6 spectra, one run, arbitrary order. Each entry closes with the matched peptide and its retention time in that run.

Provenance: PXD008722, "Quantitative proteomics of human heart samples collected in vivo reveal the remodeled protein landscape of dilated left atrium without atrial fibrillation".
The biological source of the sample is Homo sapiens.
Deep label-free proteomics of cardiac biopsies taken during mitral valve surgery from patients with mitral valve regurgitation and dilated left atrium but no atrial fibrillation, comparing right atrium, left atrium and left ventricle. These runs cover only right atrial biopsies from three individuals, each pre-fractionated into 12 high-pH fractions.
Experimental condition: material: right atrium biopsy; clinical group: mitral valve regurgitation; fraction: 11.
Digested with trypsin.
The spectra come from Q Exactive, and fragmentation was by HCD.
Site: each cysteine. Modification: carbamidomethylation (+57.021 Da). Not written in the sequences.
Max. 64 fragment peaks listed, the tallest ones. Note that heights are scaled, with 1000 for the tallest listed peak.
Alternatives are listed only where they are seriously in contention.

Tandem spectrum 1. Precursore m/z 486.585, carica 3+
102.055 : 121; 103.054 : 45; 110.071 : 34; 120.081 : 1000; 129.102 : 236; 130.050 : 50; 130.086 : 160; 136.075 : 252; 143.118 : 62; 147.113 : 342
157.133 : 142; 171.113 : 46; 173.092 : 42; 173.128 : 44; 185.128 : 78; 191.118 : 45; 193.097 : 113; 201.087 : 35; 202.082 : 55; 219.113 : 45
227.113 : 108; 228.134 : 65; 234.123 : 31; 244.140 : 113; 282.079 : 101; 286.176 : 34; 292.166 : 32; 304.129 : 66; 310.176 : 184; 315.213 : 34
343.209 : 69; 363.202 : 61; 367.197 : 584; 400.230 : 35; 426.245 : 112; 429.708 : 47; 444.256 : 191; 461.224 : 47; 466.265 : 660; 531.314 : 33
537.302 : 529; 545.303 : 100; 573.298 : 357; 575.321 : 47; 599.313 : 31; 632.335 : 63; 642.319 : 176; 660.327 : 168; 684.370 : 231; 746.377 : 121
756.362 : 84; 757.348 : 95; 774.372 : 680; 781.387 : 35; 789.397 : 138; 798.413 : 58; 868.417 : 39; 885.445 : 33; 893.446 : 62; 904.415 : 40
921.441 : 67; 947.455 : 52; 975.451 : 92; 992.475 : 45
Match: SRVTQ(+0.98)SNFAVGYK [very high]
Peaks accounted for: 147.113 [y1]; 310.176 [y2]; 367.197 [y3]; 466.265 [y4]; 537.302 [y5]; 684.370 [y6]; 798.413 [y7]; 885.445 [y8]; 244.140 [b2]; 343.209 [b3]; 444.256 [b4]; 573.298 [b5]; 660.327 [b6]; 774.372 [b7]; 921.441 [b8]; 461.224 [b8++]; 992.475 [b9]; 129.102 [y1-H2O]; 130.086 [y1-NH3]; 292.166 [y2-H2O]; 781.387 [y7-NH3]; 868.417 [y8-NH3]; 227.113 [b2-NH3]; 426.245 [b4-H2O]; 642.319 [b6-H2O]; 756.362 [b7-H2O]; 757.348 [b7-NH3]; 904.415 [b8-NH3]; 975.451 [b9-NH3]; 315.213 [a3]; 545.303 [a5]; 632.335 [a6]; 746.377 [a7]; 893.446 [a8]; 143.118 [int AV-CO]; 171.113 [int AV]; 191.118 [int FA-CO]; 202.082 [int SN]; 219.113 [int FA]; 228.134 [int AVG]; 120.081 [Imm-F]; 136.075 [Imm-Y]
tR = 25.3 min

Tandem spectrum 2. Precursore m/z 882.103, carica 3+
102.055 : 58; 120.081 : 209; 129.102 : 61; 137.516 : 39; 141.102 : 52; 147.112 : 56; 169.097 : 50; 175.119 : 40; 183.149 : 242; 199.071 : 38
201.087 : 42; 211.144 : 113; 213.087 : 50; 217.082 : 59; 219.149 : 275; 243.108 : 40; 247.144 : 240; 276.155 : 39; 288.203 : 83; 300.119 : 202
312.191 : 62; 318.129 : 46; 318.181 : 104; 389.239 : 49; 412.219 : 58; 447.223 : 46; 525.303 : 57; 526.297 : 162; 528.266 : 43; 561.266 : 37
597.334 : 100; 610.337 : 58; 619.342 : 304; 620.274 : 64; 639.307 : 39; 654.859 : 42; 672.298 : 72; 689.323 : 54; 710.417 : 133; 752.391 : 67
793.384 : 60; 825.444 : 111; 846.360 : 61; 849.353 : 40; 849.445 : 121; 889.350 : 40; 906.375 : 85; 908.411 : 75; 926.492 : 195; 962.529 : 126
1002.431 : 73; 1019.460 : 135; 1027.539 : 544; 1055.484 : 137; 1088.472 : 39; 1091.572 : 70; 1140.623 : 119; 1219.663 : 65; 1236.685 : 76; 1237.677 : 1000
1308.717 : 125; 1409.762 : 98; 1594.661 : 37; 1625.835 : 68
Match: VFAENQCGLSETAPITTDLAHIQ(+0.98)K [very high]
Peaks accounted for: 147.112 [y1]; 276.155 [y2]; 389.239 [y3]; 526.297 [y4]; 597.334 [y5]; 710.417 [y6]; 825.444 [y7]; 926.492 [y8]; 1027.539 [y9]; 1140.623 [y10]; 1237.677 [y11]; 619.342 [y11++]; 1308.717 [y12]; 654.859 [y12++]; 1409.762 [y13]; 1625.835 [y15]; 247.144 [b2]; 318.181 [b3]; 447.223 [b4]; 561.266 [b5]; 689.323 [b6]; 849.353 [b7]; 906.375 [b8]; 1019.460 [b9]; 129.102 [y1-H2O]; 1219.663 [y11-H2O]; 610.337 [y11-H2O++]; 672.298 [b6-NH3]; 889.350 [b8-NH3]; 1002.431 [b9-NH3]; 1088.472 [b10-H2O]; 219.149 [a2]; 141.102 [int AP-CO]; 169.097 [int AP]; 183.149 [int PI-CO]; 199.071 [int SE-H2O]; 201.087 [int AE]; 211.144 [int PI]; 217.082 [int SE]; 243.108 [int NQ]; 300.119 [int SET-H2O]; 312.191 [int PIT]; 318.129 [int SET]; 528.266 [int PITTD]; 102.055 [Imm-E]; 120.081 [Imm-F]
tR = 51.6 min

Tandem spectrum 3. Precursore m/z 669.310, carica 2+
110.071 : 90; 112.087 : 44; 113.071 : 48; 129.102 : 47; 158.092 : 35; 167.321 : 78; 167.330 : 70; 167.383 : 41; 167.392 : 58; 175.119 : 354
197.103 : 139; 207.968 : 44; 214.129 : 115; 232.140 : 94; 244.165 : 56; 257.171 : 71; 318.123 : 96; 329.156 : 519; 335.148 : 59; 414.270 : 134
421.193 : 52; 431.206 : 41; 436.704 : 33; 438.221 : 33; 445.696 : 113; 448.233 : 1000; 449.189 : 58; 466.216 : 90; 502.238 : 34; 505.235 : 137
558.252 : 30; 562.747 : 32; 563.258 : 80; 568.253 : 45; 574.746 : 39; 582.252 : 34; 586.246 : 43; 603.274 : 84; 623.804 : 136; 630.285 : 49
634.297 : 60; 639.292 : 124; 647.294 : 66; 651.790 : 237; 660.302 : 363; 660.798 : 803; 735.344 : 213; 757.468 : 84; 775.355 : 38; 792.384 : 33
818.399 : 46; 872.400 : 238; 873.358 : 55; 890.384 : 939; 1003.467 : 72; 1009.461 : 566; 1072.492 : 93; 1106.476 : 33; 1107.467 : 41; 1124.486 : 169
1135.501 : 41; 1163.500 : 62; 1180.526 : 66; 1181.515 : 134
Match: GRDHHTADLCR [very high]
Peaks accounted for: 175.119 [y1]; 335.148 [y2]; 448.233 [y3]; 563.258 [y4]; 634.297 [y5]; 735.344 [y6]; 872.400 [y7]; 436.704 [y7++]; 1009.461 [y8]; 505.235 [y8++]; 1124.486 [y9]; 562.747 [y9++]; 214.129 [b2]; 329.156 [b3]; 466.216 [b4]; 603.274 [b5]; 775.355 [b7]; 890.384 [b8]; 445.696 [b8++]; 1003.467 [b9]; 502.238 [b9++]; 1163.500 [b10]; 582.252 [b10++]; 158.092 [y1-NH3]; 318.123 [y2-NH3]; 431.206 [y3-NH3]; 1106.476 [y9-H2O]; 1107.467 [y9-NH3]; 197.103 [b2-NH3]; 449.189 [b4-NH3]; 586.246 [b5-NH3]; 873.358 [b8-NH3]; 438.221 [a4]; 1135.501 [a10]; 660.302 [prec-H2O++]; 660.798 [prec-NH3++]; 110.071 [Imm-H]; 112.087 [Imm-R-NH3]
tR = 6.2 min

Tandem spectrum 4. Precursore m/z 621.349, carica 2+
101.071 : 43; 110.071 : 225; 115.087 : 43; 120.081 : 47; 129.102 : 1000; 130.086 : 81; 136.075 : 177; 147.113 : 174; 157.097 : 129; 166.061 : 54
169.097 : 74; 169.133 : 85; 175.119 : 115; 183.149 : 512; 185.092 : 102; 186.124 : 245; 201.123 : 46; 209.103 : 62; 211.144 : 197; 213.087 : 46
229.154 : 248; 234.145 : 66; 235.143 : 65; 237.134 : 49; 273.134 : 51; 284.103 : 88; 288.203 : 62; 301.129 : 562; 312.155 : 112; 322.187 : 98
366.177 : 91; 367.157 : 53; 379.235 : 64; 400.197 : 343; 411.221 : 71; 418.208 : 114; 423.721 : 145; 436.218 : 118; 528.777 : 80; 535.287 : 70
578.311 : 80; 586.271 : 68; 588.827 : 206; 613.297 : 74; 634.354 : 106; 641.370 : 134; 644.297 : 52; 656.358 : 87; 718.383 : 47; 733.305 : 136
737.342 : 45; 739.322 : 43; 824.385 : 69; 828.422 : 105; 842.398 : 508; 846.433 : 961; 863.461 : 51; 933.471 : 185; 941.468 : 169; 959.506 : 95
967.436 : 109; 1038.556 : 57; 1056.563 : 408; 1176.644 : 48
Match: GKPIPDVVW(+15.99)SK [high]
Peaks accounted for: 147.113 [y1]; 234.145 [y2]; 436.218 [y3]; 535.287 [y4]; 634.354 [y5]; 846.433 [y7]; 423.721 [y7++]; 1056.563 [y9]; 186.124 [b2]; 129.102 [y1-H2O]; 130.086 [y1-NH3]; 418.208 [y3-H2O]; 828.422 [y7-H2O]; 1038.556 [y9-H2O]; 169.097 [b2-NH3]; 379.235 [b4-NH3]; 312.155 [int PDV]; 411.221 [int PDVV]; 613.297 [int PDVVW(+15.99)]
tR = 24.3 min

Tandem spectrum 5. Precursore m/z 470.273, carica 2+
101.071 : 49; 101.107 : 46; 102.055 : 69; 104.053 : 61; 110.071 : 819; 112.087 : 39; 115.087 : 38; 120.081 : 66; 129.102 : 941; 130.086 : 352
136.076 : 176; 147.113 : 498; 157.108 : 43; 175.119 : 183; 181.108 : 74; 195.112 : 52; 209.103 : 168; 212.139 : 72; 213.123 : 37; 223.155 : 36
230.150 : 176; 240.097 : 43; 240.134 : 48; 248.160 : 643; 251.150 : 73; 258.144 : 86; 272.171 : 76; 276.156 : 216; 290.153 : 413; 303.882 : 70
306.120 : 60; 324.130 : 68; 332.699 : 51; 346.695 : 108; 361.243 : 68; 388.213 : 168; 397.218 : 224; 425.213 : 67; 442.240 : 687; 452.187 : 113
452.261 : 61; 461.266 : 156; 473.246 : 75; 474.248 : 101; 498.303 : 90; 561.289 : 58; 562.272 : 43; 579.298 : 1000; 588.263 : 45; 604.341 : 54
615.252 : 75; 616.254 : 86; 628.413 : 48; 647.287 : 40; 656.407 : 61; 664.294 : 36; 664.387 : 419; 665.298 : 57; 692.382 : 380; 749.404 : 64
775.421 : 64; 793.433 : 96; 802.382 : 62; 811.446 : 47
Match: RIGN(+0.98)HITK [high]
Peaks accounted for: 147.113 [y1]; 248.160 [y2]; 361.243 [y3]; 498.303 [y4]; 442.240 [b4]; 579.298 [b5]; 290.153 [b5++]; 692.382 [b6]; 346.695 [b6++]; 793.433 [b7]; 397.218 [b7++]; 129.102 [y1-H2O]; 130.086 [y1-NH3]; 230.150 [y2-H2O]; 425.213 [b4-NH3]; 561.289 [b5-H2O]; 562.272 [b5-NH3]; 775.421 [b7-H2O]; 388.213 [b7-H2O++]; 664.387 [a6]; 461.266 [prec-H2O++]; 223.155 [int HI-CO]; 251.150 [int HI]; 101.107 [Imm-K]; 110.071 [Imm-H]; 112.087 [Imm-R-NH3]
tR = 8.6 min

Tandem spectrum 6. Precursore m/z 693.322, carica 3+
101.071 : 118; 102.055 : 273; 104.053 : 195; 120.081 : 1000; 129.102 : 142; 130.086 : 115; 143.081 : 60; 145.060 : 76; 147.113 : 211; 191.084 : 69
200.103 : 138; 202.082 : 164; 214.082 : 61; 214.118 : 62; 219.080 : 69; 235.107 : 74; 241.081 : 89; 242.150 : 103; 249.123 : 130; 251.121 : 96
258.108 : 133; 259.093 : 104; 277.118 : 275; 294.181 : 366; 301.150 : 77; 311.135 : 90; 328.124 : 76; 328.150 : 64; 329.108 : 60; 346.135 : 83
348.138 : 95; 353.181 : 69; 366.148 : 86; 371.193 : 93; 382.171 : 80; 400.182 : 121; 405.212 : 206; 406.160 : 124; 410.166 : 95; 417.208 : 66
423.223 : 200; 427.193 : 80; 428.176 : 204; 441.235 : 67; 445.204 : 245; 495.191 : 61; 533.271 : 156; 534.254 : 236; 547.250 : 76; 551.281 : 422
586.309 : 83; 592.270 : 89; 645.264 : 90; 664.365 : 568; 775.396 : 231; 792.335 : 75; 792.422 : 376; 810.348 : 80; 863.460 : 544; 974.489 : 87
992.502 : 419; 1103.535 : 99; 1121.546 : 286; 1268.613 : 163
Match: GSSNVFSMFEQ(+0.98)AQIQEFK [very high]
Peaks accounted for: 147.113 [y1]; 294.181 [y2]; 423.223 [y3]; 551.281 [y4]; 664.365 [y5]; 792.422 [y6]; 863.460 [y7]; 992.502 [y8]; 1121.546 [y9]; 1268.613 [y10]; 145.060 [b2]; 346.135 [b4]; 445.204 [b5]; 592.270 [b6]; 810.348 [b8]; 129.102 [y1-H2O]; 130.086 [y1-NH3]; 405.212 [y3-H2O]; 533.271 [y4-H2O]; 534.254 [y4-NH3]; 775.396 [y6-NH3]; 974.489 [y8-H2O]; 1103.535 [y9-H2O]; 214.082 [b3-H2O]; 328.124 [b4-H2O]; 329.108 [b4-NH3]; 427.193 [b5-H2O]; 428.176 [b5-NH3]; 792.335 [b8-H2O]; 417.208 [a5]; 191.084 [int SM-CO]; 200.103 [int AQ]; 202.082 [int SN]; 214.118 [int NV]; 219.080 [int SM]; 235.107 [int FS]; 241.081 [int EQ(+0.98)-H2O]; 242.150 [int QI]; 249.123 [int FE-CO]; 258.108 [int QE]; 259.093 [int EQ(+0.98)]; 277.118 [int FE]; 301.150 [int SNV]; 348.138 [int FSM-H2O]; 353.181 [int IQE-H2O]; 366.148 [int FSM]; 371.193 [int IQE]; 406.160 [int FEQ(+0.98)]; 495.191 [int SMFE]; 101.071 [Imm-Q]; 102.055 [Imm-E]; 104.053 [Imm-M]; 120.081 [Imm-F]
tR = 56.1 min